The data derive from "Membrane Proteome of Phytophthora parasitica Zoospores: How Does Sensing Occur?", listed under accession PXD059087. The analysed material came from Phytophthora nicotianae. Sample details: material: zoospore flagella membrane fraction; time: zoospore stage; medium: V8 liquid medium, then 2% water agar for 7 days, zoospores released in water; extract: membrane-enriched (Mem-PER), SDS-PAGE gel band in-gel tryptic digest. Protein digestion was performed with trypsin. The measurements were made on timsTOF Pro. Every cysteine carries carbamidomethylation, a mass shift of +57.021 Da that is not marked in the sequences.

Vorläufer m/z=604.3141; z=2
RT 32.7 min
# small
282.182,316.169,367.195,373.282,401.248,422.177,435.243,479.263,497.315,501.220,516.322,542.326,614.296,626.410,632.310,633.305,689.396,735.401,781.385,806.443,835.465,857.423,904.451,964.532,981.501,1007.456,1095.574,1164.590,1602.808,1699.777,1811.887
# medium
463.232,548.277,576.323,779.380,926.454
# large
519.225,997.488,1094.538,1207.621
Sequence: IPAFFIPCDK
Estimated probability: 0.99
Mods: only the fixed ones
Monoisotopic mass: 1206.6107 Da
Precursor mass error: +2.4 ppm
Cleavages seen: 7 of 9
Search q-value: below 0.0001
Identified fragments: y3 (422.18); y4 (519.23); y5 (632.31); y6 (779.38); y7 (926.45); y8 (997.49); y9 (1094.54); b3 (282.18); b5 (576.32); b6 (689.40); y4-H2O (501.22); y5-H2O (614.30); precursor (1207.62); PAF internal (316.17)